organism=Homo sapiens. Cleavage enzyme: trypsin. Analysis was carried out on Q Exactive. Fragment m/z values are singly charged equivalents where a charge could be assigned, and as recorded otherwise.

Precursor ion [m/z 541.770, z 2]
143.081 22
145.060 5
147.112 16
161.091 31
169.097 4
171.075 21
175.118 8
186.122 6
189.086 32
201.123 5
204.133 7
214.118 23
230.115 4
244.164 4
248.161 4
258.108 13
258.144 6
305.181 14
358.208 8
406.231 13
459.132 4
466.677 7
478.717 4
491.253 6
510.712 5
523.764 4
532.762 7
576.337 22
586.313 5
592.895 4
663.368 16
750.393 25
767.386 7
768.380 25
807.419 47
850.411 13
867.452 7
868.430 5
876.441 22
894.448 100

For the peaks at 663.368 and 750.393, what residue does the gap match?
It works out to 87.025, which fits serine (S) (residue mass 87.032).

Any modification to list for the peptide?
No modifications to list.

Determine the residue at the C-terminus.
K = lysine.

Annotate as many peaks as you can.
y1 +K	147.11
y2 +G	204.13
y3 +T	305.18
y4 +T	406.23
y6 +GL	576.34
y7 +S	663.37
y8 +S	750.39
y9 +G	807.42
y10 +S	894.45
b2 +ST	189.09
y2-H2O	186.12
y10-H2O	876.44
b2-H2O	171.08
b3-H2O	258.11
a2	161.09
parent-H2O++	532.76
int(SG)	145.06
int(SGL)	258.14

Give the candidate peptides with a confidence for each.
- STSGSSGLTTGK (very high)